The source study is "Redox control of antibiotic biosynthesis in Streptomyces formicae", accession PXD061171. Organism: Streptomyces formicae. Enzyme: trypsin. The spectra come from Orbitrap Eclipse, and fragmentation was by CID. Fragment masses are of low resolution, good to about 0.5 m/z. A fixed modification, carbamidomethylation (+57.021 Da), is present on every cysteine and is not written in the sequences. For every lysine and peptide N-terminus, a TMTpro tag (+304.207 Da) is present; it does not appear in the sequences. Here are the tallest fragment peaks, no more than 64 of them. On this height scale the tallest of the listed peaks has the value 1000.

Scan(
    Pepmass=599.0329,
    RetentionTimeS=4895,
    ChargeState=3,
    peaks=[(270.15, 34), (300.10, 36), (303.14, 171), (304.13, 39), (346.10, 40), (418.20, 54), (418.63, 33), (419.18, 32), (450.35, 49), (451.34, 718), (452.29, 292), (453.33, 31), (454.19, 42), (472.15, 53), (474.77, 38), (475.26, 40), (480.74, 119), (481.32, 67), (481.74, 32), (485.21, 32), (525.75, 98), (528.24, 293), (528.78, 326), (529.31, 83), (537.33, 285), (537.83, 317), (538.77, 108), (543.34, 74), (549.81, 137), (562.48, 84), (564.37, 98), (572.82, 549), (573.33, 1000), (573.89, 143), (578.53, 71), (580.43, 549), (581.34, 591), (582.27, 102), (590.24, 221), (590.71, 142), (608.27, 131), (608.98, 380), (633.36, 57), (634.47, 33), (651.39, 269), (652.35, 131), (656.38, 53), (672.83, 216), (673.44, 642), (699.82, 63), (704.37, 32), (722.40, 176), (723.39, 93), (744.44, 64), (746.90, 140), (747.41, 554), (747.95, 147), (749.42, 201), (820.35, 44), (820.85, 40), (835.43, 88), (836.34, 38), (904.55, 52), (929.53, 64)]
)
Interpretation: IAIAADTLAAEK (99%)
Theoretical neutral mass: 1794.0748 Da
Precursor mass error: +1.2 ppm
Share of listed intensity explained: 45%
Taxon: Streptomyces formicae
Neutral mass: 1794.077 Da
Residues the ladder does not order: I1-A4, D6-T7
Peak annotations: y1 451.34, y2 580.43, y3 651.39, y4 722.40, y5 835.43, b4 673.44, b5 744.44, b7^2 480.74, b8^2 537.83, b9^2 573.33, b10^2 608.27, b11^2 672.83, y3-H2O 633.36, y4-H2O 704.37, y1 iso1 452.29, y3 iso1 652.35, y4 iso1 723.39, y5 iso1 836.34